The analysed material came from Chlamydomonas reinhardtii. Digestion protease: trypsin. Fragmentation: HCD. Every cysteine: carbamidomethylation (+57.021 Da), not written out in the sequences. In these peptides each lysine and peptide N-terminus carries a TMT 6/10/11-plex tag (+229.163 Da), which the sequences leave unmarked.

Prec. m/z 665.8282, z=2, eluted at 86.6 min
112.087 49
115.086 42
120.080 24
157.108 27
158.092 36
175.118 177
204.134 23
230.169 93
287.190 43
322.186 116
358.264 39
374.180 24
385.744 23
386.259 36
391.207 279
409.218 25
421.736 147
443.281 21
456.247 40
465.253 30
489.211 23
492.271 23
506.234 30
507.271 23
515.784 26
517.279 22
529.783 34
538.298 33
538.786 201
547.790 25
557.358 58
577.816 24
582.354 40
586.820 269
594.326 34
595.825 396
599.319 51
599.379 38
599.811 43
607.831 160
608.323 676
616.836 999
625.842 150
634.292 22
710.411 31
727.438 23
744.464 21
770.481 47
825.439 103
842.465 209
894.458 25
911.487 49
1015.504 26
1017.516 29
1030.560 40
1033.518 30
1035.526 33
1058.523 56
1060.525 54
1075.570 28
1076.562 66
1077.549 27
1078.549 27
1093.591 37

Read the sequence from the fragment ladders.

The precursor has m/z 665.8282 and charge 2+, which gives a neutral mass of 1329.642 Da.

b ions read from the N-terminal end; the starting point is a proton (1.007):
b1 287.190: +286.183 = G with the terminal +229.16
b2 386.259: +99.069 = V
b3 443.281: +57.022 = G
b4 599.379: +156.098 = R
b5 727.438: +128.059 = Q
b6 842.465: +115.027 = D
End of the b ladder to MH+ - H2O: 470.17 = a gap, not read here

That gives GVGRQD<gap 470.17>; these steps do not settle the rest.

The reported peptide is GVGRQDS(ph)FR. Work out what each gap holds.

470.17 Da is S(ph)FR, whose residues add up to 470.168.
Total: 1329.639 Da calculated, 1329.642 Da from the precursor.

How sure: confident
Assigned peaks: 616.836 is precursor-98(2+), 391.207 is y3-98, 842.465 is b6, 175.118 is y1, 421.736 is b6(2+), 322.186 is y2, 825.439 is b6-17, 230.169 is intact tag, 112.087 is Imm-R-17, 911.487 is b7-98, 287.190 is b1, 456.247 is b7-98(2+), 582.354 is b4-17, 358.264 is a2, 599.379 is b4, 158.092 is y1-17, 386.259 is b2, 529.783 is b8-98(2+), 710.411 is b5-17, 506.234 is y4-98, 157.108 is y1-18, 120.080 is Imm-F, 727.438 is b5, 634.292 is y5-98, 443.281 is b3